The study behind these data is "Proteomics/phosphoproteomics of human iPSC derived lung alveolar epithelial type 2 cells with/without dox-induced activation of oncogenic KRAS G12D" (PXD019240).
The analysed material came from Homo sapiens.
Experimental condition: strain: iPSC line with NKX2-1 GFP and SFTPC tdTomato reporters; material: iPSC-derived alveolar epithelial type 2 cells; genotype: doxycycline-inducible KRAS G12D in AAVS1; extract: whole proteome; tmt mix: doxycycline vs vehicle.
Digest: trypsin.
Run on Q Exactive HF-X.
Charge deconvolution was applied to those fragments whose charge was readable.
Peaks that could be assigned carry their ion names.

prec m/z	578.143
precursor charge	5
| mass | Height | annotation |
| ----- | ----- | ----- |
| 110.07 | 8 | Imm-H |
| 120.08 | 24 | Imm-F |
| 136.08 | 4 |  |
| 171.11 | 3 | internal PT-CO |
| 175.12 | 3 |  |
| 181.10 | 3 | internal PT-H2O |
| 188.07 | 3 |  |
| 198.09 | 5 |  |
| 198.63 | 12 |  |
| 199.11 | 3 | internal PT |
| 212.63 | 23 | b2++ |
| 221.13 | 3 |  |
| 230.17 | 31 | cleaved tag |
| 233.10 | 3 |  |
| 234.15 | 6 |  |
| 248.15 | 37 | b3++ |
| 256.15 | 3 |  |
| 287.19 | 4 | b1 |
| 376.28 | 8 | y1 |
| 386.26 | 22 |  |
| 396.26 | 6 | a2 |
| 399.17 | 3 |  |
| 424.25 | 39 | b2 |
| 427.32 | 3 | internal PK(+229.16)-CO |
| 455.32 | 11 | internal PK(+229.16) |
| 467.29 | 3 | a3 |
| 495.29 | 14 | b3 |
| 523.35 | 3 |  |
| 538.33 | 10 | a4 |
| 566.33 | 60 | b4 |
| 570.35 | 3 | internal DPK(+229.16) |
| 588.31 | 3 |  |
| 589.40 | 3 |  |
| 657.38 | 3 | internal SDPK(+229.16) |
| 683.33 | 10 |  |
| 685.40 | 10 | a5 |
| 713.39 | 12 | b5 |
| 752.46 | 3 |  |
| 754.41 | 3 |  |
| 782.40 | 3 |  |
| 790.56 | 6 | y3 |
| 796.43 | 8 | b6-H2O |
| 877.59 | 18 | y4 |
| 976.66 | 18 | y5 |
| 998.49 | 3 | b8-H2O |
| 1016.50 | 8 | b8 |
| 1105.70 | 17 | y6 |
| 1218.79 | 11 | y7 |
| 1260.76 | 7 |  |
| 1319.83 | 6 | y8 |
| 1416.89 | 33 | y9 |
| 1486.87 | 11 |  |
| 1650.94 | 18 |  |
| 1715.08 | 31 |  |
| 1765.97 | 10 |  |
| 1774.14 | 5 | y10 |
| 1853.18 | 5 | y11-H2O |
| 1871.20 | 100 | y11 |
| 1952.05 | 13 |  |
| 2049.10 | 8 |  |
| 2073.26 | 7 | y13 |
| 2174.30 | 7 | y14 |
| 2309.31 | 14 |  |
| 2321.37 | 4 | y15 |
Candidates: {"(+229.16)-GHAAFTSDPK(+229.16)PTIEVSGK(+229.16)K(+229.16)": "99%"}
Elemental formula: C119[13C]16H220N28[15N]4O36
From protein: Glutathione reductase, mitochondrial (GSR, P00390)
Location: 172-190
Residues whose order the peaks leave open: S7-D8, G17-K18